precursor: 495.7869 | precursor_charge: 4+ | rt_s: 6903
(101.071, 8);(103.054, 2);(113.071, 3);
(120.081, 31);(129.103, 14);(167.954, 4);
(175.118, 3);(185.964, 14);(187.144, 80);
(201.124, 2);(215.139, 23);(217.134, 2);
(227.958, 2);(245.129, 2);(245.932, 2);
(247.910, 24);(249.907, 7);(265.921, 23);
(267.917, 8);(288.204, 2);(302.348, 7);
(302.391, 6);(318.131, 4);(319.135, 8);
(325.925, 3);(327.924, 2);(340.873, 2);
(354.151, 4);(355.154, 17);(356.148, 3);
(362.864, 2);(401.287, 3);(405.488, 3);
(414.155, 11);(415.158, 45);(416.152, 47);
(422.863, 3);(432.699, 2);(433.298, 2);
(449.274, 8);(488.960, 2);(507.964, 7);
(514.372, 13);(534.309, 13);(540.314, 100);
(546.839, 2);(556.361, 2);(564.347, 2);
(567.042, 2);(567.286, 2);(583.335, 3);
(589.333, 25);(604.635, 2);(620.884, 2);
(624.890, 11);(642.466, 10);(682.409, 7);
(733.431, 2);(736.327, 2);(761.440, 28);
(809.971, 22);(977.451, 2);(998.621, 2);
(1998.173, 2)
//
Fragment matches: 175.12 -> y1 +R; 288.20 -> y2 +L; 401.29 -> y3 +I; 514.37 -> y4 +L; 642.47 -> y5 +K; 998.62 -> y8 +DQL; 556.36 -> y9^2 +I; 624.89 -> y10^2 +H; 682.41 -> y11^2 +D; 488.96 -> y12^3 +T; 761.44 -> y13^2 +G; 507.96 -> y13^3; 809.97 -> y14^2 +P; 540.31 -> y14^3; 405.49 -> y14^4; 589.33 -> y15^3 +F; 215.14 -> b2 +TL; 187.14 -> a2; 217.13 -> int. FP-CO; 245.13 -> int. FP; 101.07 -> Imm-Q; 120.08 -> Imm-F
Suggested sequence: TLFPGTDHIDQLKLILR (prob. 0.99)
Modifications: none | Theoretical neutral mass: 1979.1204 Da | Matched intensity: 55% | Bonds covered: 13 of 16 | Precursor neutral mass: 1979.118 Da

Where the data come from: Sample: Homo sapiens. The study examines how HER2-positive BT-474 breast cancer cells respond to the kinase inhibitor lapatinib and how kinome reprogramming and signalling rewiring arise in an established lapatinib-resistant cell line model. Proteome, kinome and phosphoproteome were profiled by mass spectrometry in three biological replicates. Digestion enzyme: trypsin. MS2 fragmentation method: HCD.